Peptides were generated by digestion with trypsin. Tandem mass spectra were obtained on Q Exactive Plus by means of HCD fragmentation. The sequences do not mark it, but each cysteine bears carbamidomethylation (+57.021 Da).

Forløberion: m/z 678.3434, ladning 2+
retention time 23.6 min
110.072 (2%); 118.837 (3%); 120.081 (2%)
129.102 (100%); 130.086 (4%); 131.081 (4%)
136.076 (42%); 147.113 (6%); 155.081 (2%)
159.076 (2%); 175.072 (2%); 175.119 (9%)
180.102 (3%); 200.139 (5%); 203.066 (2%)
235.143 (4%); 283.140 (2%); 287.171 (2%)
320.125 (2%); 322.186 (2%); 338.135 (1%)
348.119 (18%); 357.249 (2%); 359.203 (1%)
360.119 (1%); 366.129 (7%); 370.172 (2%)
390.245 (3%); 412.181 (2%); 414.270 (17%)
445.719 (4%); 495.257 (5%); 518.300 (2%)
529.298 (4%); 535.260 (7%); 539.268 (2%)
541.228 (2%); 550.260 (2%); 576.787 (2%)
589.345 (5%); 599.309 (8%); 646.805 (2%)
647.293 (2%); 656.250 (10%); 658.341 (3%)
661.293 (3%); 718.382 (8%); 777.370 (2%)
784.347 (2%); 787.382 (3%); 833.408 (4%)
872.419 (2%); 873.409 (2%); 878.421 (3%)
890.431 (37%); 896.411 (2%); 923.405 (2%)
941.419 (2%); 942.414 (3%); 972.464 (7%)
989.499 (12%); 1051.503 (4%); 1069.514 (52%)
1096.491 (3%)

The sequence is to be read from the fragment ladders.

A neutral mass of 1354.672 Da follows from the precursor at m/z 678.3434 with charge 2+.

y ions: C-terminus first, starting mass water plus a proton (19.018):
y1 147.113: +128.095 = K
y3 357.249: +210.136 = tentatively L/I + P, order unknown
y4 414.270: +57.021 = G
y5 529.298: +115.028 = D
y6 658.341: +129.043 = E
y7 787.382: +129.041 = E
y9 972.464: +185.082 = tentatively A + N, or G + Q, order unknown
y10 1069.514: +97.050 = P
From: last y ion; to: whole peptide (MH+); difference: 286.17 = a gap, left open

b series, read from the N-terminus, beginning at a proton (1.007):
b2 159.076: +158.069 = tentatively A + S, or G + T, order unknown
b3 287.171: +128.095 = K
b(n) 942.414: +655.243 = a gap, left open
b(n) 1096.491: +154.077 = tentatively G + P, order unknown
Subtracting water and the last b ion from MH+: 241.18 = tentatively K + L/I, order unknown

Joining the ladders at b 1096.491 and y 357.249: 97.05 = P
Joining the ladders at b 1096.491 and y 147.113: 113.08 = L/I

What the steps support is [158.069 Da]KP[185.082 Da]EEDGPLK; they leave the rest open. L is written for L/I.

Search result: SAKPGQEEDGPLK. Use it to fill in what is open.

SA accounts for the 158.069 gap (calc. 158.069).
GQ accounts for the 185.082 gap (calc. 185.080).
The peptide's calculated mass is 1354.673 Da.

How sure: confident
Peaks accounted for:
mz,ion
129.102,y(1)-H2O
130.086,y(1)-NH3
131.081,a(2)
147.113,y(1)
159.076,b(2)
283.140,PGQ internal
287.171,b(3)
357.249,y(3)
412.181,PGQE internal
414.270,y(4)
529.298,y(5)
535.260,y(10)²⁺
541.228,PGQEE internal
599.309,y(11)²⁺
656.250,PGQEED internal
658.341,y(6)
787.382,y(7)
942.414,b(9)
972.464,y(9)
1051.503,y(10)-H2O
1069.514,y(10)
1096.491,b(11)